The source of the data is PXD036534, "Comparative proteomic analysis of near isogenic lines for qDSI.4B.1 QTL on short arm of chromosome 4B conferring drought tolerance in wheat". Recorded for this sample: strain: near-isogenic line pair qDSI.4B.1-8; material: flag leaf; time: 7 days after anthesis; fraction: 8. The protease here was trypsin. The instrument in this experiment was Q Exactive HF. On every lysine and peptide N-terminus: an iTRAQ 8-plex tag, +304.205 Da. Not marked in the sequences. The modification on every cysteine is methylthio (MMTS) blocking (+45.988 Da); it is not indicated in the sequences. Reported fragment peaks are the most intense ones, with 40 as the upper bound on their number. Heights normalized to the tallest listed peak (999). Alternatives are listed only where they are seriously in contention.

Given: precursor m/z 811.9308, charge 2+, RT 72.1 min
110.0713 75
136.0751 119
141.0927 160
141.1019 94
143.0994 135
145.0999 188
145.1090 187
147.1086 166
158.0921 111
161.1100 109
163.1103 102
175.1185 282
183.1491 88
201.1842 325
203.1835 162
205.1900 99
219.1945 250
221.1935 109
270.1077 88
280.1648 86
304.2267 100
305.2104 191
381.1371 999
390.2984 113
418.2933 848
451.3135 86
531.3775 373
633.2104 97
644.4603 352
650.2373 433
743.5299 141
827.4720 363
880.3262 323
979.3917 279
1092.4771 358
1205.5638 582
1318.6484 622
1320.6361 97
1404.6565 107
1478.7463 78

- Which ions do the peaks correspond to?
  175.1185  y1 +R
381.1371  y3 +GC
650.2373  y6 +GPD
880.3262  y8 +TE
979.3917  y9 +V
1092.4771  y10 +L
1205.5638  y11 +L
418.2933  b1 +L
531.3775  b2 +L
644.4603  b3 +L
743.5299  b4 +V
158.0921  y1-NH3
633.2104  y6-NH3
390.2984  a1
270.1077  int GPD
305.2104  intact tag

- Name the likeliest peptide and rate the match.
  LLLVTEGPDGCR [0.99]

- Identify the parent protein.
  fructokinase (LOC123157097, A0A3B6SG99), residues 286 to 297 (other genes whose proteins hold it: 2).

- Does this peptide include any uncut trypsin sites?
  The peptide contains none.